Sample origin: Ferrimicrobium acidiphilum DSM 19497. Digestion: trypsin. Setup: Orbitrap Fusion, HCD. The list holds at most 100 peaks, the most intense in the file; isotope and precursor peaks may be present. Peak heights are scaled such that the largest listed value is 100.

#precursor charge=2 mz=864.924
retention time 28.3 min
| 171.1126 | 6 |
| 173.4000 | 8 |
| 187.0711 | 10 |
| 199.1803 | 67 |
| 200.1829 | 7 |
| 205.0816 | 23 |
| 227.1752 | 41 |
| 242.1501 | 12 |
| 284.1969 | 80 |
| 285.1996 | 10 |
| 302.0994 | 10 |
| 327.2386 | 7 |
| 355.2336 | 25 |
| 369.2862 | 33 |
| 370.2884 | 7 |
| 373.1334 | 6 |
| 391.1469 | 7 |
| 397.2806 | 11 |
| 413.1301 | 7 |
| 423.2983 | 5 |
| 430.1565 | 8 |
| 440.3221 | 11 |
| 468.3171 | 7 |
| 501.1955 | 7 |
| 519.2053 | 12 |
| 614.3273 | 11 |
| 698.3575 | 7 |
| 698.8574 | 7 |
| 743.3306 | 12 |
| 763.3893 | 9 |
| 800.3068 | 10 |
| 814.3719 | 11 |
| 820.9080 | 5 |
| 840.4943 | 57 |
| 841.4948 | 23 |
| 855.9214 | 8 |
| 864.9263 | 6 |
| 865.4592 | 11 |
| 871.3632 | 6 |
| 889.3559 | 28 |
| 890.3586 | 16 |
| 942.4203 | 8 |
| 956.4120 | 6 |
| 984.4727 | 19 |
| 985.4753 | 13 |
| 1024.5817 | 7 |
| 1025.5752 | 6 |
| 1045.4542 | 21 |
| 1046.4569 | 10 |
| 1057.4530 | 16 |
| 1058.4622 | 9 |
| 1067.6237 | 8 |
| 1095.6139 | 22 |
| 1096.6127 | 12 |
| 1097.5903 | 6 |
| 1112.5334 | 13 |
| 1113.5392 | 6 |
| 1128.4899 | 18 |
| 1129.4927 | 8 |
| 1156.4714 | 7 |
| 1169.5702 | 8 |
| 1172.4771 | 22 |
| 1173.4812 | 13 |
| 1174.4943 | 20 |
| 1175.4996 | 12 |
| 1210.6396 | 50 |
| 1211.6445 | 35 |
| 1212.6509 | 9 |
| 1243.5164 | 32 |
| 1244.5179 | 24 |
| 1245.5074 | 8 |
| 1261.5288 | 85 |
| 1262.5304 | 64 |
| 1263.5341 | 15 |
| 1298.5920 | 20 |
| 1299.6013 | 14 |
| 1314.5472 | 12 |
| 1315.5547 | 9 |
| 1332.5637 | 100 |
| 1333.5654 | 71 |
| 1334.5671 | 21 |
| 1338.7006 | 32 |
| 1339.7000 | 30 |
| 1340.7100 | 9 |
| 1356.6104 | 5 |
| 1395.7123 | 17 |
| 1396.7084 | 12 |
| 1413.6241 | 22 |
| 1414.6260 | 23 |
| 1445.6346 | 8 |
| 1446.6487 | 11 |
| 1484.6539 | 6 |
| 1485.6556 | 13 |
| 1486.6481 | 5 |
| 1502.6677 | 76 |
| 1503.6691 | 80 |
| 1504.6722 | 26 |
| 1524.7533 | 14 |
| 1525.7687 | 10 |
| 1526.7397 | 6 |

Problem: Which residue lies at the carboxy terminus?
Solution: A, that is, alanine.

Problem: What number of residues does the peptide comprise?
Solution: A total of 17 residues.

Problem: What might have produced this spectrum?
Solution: LLGLASERPSADQGEDA [99%]

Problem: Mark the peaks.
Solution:
m/z 171.11: int(LG)
m/z 187.07: y2-18
m/z 199.18: a2
m/z 200.18: a2 isotope
m/z 205.08: y2
m/z 227.18: b2
m/z 242.15: int(GLA)
m/z 284.20: b3
m/z 285.20: b3 isotope
m/z 302.10: int(GED)
m/z 355.23: int(LGLA)
m/z 369.29: a4
m/z 370.29: a4 isotope
m/z 373.13: y4-18
m/z 391.15: y4
m/z 397.28: b4
m/z 430.16: int(DQGE)
m/z 440.32: a5
m/z 468.32: b5
m/z 501.20: y5-18
m/z 519.21: y5
m/z 698.36: b14^2+
m/z 698.86: b14^2+ isotope
m/z 743.33: y15-17^2+
m/z 840.49: b8
m/z 841.49: b8 isotope
m/z 855.92: prec-18^2+
m/z 864.93: prec^2+
m/z 889.36: y9
m/z 890.36: y9 isotope
m/z 1024.58: b10
m/z 1045.45: y10
m/z 1046.46: y10 isotope
m/z 1067.62: a11
m/z 1095.61: b11
m/z 1096.61: b11 isotope
m/z 1174.49: y11
m/z 1175.50: y11 isotope
m/z 1210.64: b12
m/z 1211.64: b12 isotope
m/z 1212.65: b12 2nd isotope
m/z 1243.52: y12-18
m/z 1244.52: y12-18 isotope
m/z 1261.53: y12
m/z 1262.53: y12 isotope
m/z 1263.53: y12 2nd isotope
m/z 1314.55: y13-18
m/z 1315.55: y13-18 isotope
m/z 1332.56: y13
m/z 1333.57: y13 isotope
m/z 1334.57: y13 2nd isotope
m/z 1338.70: b13
m/z 1339.70: b13 isotope
m/z 1340.71: b13 2nd isotope
m/z 1395.71: b14
m/z 1396.71: b14 isotope
m/z 1445.63: y14
m/z 1446.65: y14 isotope
m/z 1484.65: y15-18
m/z 1485.66: y15-17
m/z 1486.65: y15-17 isotope
m/z 1502.67: y15
m/z 1503.67: y15 isotope
m/z 1504.67: y15 2nd isotope
m/z 1524.75: b15
m/z 1525.77: b15 isotope

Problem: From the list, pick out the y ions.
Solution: y2, y4, y5, y9, y10, y11, y12, y13, y14 and y15.